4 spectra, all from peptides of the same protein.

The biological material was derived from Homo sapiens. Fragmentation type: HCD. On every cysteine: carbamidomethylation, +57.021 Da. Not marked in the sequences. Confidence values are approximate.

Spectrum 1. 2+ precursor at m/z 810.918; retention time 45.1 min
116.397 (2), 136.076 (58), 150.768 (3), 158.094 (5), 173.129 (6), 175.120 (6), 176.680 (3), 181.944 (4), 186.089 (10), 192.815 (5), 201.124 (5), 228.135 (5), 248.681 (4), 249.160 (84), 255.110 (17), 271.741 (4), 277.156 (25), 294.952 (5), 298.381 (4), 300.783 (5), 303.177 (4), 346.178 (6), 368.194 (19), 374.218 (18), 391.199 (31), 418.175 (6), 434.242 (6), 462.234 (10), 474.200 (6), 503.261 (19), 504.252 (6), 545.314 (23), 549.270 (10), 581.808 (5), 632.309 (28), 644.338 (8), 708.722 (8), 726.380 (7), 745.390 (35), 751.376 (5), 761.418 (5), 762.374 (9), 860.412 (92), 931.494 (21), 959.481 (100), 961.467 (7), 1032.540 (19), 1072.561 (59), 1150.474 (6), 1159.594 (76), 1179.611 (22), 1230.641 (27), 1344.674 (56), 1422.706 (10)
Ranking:
#1 YINASLVDIEEAQR - confident
Peak assignments: y8 = 959.481, y7 = 860.412, a2 = 249.160, y10 = 1159.594, y9 = 1072.561, Y immonium = 136.076, y12 = 1344.674, y6 = 745.390, b3 = 391.199, y5 = 632.309, y11 = 1230.641, b2 = 277.156, y4 = 503.261, y3 = 374.218, internal-NA = 186.089, b4 = 462.234, b5 = 549.270, b6-H2O = 644.338, y1 = 175.120, internal-SL-CO = 173.129, a4 = 434.242, b7 = 761.418, y1-NH3 = 158.094, internal-IN = 228.135, internal-SL = 201.124, y2 = 303.177

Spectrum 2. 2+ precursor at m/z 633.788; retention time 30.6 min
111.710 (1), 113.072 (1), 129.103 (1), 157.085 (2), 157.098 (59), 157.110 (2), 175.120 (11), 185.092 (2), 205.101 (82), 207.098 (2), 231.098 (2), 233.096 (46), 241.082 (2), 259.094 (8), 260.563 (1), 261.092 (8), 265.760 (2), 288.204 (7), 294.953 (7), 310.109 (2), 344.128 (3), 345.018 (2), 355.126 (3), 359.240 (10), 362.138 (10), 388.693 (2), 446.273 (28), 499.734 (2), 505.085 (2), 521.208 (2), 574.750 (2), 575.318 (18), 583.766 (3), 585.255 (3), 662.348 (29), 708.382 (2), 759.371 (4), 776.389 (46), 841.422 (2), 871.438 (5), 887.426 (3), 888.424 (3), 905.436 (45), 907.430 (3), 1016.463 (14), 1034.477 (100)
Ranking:
#1 TMEENSESALR - confident
Peak assignments: y9 = 1034.477, a2 = 205.101, y7 = 776.389, b2 = 233.096, y8 = 905.436, y6 = 662.348, y4 = 446.273, y5 = 575.318, y9-H2O = 1016.463, y1 = 175.120, b3 = 362.138, y3 = 359.240, internal-ME = 261.092, internal-EE = 259.094, y2 = 288.204, y7-NH3 = 759.371, y8-H2O isotope = 888.424, y8-H2O = 887.426, b3-H2O = 344.128, internal-EE-H2O = 241.082, internal-EE-CO = 231.098, y1-H2O = 157.110, y10-NH3^2 = 574.750

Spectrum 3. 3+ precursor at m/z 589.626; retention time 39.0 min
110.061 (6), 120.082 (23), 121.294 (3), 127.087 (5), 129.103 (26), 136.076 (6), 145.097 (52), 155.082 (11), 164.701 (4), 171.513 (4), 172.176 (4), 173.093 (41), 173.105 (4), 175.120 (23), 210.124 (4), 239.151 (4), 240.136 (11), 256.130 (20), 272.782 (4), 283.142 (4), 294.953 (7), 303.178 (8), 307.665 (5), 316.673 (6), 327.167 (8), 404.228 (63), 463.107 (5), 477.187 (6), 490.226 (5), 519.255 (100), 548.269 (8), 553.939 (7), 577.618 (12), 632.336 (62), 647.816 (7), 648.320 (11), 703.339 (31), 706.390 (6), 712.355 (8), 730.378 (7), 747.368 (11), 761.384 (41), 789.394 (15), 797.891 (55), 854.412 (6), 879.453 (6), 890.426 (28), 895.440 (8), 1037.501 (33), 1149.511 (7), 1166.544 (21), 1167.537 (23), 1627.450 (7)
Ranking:
#1 TTIEREFEELDTQR - confident
Peak assignments: y4 = 519.255, y3 = 404.228, y5 = 632.336, y6 = 761.384, y8 = 1037.501, y7 = 890.426, y1 = 175.120, F immonium = 120.082, y9 = 1166.544, y2 = 303.178, b6 = 730.378, y9-NH3 = 1149.511, y5^2 = 316.673, y5-H2O^2 = 307.665

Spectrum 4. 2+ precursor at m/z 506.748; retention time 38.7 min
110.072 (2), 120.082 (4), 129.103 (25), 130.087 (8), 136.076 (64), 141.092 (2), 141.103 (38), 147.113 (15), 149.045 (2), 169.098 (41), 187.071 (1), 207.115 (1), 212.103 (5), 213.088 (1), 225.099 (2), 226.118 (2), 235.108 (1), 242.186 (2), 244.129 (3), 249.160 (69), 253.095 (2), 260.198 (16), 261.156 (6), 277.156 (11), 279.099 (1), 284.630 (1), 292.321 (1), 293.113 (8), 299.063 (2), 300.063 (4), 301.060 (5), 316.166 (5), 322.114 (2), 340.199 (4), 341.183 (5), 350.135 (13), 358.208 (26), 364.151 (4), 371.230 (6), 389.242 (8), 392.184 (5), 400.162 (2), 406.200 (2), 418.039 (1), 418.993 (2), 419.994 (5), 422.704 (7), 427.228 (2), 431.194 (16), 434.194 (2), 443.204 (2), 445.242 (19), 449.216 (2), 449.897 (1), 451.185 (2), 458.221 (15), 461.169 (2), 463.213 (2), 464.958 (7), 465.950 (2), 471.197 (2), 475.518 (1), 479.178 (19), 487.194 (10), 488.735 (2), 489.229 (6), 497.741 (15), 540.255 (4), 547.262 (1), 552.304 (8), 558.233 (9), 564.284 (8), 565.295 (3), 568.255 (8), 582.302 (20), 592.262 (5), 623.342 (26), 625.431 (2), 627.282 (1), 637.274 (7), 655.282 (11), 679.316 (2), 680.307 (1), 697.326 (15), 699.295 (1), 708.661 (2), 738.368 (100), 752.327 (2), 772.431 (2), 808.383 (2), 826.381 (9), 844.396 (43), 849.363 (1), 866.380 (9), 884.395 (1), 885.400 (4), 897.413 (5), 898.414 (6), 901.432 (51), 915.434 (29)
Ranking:
#1 PAFDHSPNK - confident
Peak assignments: y7 = 844.396, b2 = 169.098, a2 = 141.103, y8 = 915.434, y3 = 358.208, y1-H2O = 129.103, y5 = 582.302, y4 = 445.242, b4 = 431.194, y6 = 697.326, y1 = 147.113, y8^2 = 458.221, p-H2O^2 = 497.741, b6 = 655.282, internal-FDHS = 487.194, b8 = 866.380, y7-H2O = 826.381, y1-NH3 = 130.087, y5-H2O = 564.284, b5 = 568.255, b6-H2O = 637.274, y7^2 = 422.704, y2 = 261.156, y8-NH3 = 898.414, b3 = 316.166, internal-PN = 212.103, y3-NH3 = 341.183, a5 = 540.255, F immonium = 120.082, y3-H2O = 340.199, y2-NH3 = 244.129, internal-HS = 225.099, internal-DH = 253.095, y4-H2O = 427.228, H immonium = 110.072, internal-AFDH = 471.197, internal-FDH = 400.162, y8-H2O^2 = 449.216, y6-H2O = 679.316, y6-NH3 = 680.307, b5^2 = 284.630

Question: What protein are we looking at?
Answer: Tyrosine-protein phosphatase non-receptor type 2 (PTPN2, P17706).

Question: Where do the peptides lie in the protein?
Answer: TTIEREFEELDTQR (3-16), YINASLVDIEEAQR (68-81), PAFDHSPNK (299-307), TMEENSESALR (340-350).

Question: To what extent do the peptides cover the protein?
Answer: Coverage: 48 of 415 residues, 12%.